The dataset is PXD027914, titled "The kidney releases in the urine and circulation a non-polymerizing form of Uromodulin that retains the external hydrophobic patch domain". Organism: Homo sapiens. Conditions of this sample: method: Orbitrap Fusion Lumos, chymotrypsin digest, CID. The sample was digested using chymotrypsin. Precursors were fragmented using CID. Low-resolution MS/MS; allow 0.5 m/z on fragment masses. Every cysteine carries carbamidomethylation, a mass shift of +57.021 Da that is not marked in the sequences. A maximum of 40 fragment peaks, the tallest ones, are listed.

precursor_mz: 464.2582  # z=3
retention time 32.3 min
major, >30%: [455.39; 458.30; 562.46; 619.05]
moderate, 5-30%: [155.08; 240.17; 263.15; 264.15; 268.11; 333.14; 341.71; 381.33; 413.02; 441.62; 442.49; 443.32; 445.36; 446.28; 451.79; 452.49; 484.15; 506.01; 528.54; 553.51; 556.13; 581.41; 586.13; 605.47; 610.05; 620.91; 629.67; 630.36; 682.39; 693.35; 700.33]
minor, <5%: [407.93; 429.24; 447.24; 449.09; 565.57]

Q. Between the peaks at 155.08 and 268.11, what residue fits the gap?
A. Measured gap 113.03 versus residue mass 113.08: a match to leucine or isoleucine (L/I).

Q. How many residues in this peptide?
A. Residue count: 13.

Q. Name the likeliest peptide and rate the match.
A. GPIIKAETGDKVY
Assignment confidence: high

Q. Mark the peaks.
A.
y11++: 619.05
y10++: 562.46
precursor-H2O+++: 458.30
y10-H2O++: 553.51
y9++: 506.01
y12+++: 445.36
y11-H2O++: 610.05
b12++: 605.47
y5+: 581.41
b2+: 155.08
b3+: 268.11
y6++: 341.71
y8++: 441.62
y6+: 682.39
a3+: 240.17
b4+: 381.33

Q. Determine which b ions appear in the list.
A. b2, b3, b4 and b12.

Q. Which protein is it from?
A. Ceruloplasmin (CP, P00450), residues 94 to 106.

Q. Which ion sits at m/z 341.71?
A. The identity of the m/z 341.71 peak is y6++: the last 6 residues (TGDKVY), charge 2+.

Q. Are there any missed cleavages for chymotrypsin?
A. No site was missed.